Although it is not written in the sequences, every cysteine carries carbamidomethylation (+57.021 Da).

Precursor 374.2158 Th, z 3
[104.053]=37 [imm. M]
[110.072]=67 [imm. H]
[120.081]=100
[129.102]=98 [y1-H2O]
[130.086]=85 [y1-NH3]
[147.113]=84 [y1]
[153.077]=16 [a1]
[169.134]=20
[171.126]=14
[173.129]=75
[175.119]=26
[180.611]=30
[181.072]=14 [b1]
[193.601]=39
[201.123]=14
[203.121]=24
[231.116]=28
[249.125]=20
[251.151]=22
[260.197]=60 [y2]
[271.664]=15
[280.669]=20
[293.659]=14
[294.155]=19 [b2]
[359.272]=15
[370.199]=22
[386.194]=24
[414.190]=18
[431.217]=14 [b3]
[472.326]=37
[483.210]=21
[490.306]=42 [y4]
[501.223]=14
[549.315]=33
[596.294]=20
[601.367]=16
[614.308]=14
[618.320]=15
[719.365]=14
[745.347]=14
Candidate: [Carbamyl]-HLHSIMVLK
P(correct): 0.99
Modifications: carbamylation on the N-terminus; Formula: C50H85N15O12S; Calculated monoisotopic mass: 1119.6223 Da; Error: +2.9 ppm

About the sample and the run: Taxon: Homo sapiens. Experimental condition: material: cell line; strain: SNU119. Proteins were subjected to digestion with trypsin. The spectra were recorded with HCD fragmentation.